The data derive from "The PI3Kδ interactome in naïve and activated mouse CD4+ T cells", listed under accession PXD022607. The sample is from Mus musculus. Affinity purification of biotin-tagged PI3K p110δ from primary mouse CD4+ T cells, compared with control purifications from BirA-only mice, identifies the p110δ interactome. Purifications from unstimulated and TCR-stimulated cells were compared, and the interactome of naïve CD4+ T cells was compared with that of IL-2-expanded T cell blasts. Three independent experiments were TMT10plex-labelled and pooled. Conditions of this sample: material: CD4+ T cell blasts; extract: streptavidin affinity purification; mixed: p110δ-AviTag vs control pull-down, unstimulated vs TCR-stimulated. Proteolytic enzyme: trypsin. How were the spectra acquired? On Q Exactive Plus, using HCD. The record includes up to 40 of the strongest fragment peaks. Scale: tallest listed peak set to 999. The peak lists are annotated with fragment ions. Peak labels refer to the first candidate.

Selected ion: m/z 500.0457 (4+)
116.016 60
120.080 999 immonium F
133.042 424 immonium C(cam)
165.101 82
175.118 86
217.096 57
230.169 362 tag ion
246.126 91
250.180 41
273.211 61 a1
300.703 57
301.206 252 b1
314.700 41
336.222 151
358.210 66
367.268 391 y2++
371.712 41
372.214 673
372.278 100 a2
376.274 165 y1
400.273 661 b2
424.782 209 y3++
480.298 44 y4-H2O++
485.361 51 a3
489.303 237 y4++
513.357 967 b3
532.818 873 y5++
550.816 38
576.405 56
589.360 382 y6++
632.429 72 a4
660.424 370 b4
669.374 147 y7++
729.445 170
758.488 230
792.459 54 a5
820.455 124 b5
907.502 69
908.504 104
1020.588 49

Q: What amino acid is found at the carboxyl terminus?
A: Lysine, K.

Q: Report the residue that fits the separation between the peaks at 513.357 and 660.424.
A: The spacing comes out at 147.067. That corresponds to phenylalanine (F), residue mass 147.068.

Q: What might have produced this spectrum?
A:
1. (tmt)-AVLFC(cam)LSEDK(tmt)K(tmt) - confident, 99%

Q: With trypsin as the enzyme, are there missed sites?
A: It contains 1, located after K10.

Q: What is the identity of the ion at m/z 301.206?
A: m/z 301.206 is labelled b1, which refers to the first residue (A), charge 1+.

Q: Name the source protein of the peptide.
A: Cofilin-1 (Cfl1, P18760), residues 35 to 45.

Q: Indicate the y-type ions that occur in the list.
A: y1, y2, y3, y4, y5, y6 and y7.